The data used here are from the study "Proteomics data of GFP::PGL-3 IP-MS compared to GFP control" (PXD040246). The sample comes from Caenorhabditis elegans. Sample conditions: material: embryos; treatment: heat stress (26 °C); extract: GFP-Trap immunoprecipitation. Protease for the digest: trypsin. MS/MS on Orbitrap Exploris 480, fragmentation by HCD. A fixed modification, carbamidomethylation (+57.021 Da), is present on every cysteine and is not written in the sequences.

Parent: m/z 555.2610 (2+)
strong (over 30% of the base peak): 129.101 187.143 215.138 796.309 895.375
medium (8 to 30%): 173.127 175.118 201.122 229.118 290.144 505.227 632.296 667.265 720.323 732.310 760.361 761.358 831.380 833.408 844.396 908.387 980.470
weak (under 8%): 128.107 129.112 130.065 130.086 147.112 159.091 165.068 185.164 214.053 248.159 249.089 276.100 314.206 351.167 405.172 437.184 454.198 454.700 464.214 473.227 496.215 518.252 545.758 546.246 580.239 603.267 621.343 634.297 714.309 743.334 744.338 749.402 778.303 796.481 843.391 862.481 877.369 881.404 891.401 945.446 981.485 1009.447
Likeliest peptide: TLVESNDM[Oxidation]GK
How sure: confident, 99%
PTMs: oxidation on M8; Molecular formula: C44H76N12O19S; Calculated mass: 1108.5070 Da; Matched intensity: 57%; Backbone bonds with an ion: 6 of 9; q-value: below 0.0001; Protein: Type VI secretion system protein TssA (CELE_T06D4.1, O16649); Residues: 115-124; Taxon: Caenorhabditis elegans; Observed mass: 1108.507 Da; Residues whose order the peaks leave open: T1-L2, N6-D7, M8-G9
Explained peaks:
m/z 147.112: y1
m/z 351.167: y3
m/z 580.239: y5
m/z 667.265: y6
m/z 796.309: y7
m/z 895.375: y8
m/z 215.138: b2
m/z 314.206: b3
m/z 129.101: y1-H2O
m/z 130.086: y1-NH3
m/z 603.267: y6-CH4SO
m/z 732.310: y7-CH4SO
m/z 778.303: y7-H2O
m/z 831.380: y8-CH4SO
m/z 877.369: y8-H2O
m/z 496.215: y9-NH3²⁺
m/z 187.143: a2
m/z 546.246: p-H2O²⁺
m/z 201.122: int. VE-CO
m/z 229.118: int. VE